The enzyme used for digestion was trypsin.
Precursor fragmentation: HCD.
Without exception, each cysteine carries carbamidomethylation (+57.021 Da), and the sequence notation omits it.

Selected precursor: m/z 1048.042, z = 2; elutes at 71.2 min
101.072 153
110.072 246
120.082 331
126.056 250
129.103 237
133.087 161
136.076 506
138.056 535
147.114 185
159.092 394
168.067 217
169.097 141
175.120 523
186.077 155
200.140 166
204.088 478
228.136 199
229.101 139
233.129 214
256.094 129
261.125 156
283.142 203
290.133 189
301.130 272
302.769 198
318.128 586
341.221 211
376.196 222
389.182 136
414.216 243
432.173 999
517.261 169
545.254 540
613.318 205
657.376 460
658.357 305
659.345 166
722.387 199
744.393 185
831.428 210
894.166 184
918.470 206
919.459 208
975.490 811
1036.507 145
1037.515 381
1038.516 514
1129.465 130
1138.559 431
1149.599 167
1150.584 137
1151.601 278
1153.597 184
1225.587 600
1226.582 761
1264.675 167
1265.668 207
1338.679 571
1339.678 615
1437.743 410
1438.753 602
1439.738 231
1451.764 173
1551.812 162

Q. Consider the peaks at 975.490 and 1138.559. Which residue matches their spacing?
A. Delta = 163.069; match: tyrosine (Y) (residue mass 163.063).

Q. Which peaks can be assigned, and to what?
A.
ion	m/z
Y immonium	136.076
W immonium	159.092
int(PA)	169.097
y1+	175.120
int(NL-CO)	200.140
int(NL)	228.136
a2+	290.133
int(WN)	301.130
b2+	318.128
int(NLI)	341.221
y3+	376.196
int(WNL)	414.216
b3+	432.173
a4+	517.261
b4+	545.254
y6+	657.376
y7+	744.393
y8+	831.428
y9+	918.470
y10+	975.490
y11+	1138.559
y12+	1225.587
y12+ M+1	1226.582
y13+	1338.679
y13+ M+1	1339.678
y14+	1437.743
y14+ M+1	1438.753

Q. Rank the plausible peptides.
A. {"MWNLIVLSYGSSSPALSNR": "99%"}

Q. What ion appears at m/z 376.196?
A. The peak at m/z 376.196 is the ion y3+, which here means the last 3 residues (SNR), charge 1+.